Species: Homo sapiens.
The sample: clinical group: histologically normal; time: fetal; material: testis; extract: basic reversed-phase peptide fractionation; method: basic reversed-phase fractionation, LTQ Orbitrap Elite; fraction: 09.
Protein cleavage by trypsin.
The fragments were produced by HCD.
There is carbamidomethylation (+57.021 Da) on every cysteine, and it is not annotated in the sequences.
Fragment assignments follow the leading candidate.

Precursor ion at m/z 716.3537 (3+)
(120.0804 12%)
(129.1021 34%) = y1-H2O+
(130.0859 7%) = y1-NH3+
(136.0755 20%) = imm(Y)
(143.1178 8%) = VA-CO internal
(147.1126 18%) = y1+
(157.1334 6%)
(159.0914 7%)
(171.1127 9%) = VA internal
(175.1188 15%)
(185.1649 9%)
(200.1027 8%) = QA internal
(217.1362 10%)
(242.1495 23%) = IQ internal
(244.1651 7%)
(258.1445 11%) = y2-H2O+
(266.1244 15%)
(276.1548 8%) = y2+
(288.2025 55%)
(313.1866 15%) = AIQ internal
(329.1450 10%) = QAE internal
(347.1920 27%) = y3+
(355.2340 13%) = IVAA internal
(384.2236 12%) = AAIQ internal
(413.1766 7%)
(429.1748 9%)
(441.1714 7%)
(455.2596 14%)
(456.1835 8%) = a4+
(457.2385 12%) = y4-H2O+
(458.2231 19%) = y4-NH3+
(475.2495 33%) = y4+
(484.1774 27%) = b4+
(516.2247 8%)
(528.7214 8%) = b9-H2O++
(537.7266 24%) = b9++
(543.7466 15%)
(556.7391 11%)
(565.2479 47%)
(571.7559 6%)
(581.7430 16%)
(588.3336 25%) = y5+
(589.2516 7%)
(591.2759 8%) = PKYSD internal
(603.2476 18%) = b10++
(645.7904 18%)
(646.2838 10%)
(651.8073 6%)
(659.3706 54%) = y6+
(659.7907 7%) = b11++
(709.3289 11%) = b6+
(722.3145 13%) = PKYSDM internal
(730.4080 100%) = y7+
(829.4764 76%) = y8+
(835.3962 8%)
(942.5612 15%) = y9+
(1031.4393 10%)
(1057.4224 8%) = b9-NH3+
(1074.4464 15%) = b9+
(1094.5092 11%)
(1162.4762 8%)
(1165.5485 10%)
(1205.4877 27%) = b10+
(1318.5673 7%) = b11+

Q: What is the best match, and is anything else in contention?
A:
  (+43.01)-STDHPKYSDMIVAAIQAEK, 99%

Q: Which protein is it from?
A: Histone H1.0 (H1-0, P07305), residues 22 to 40.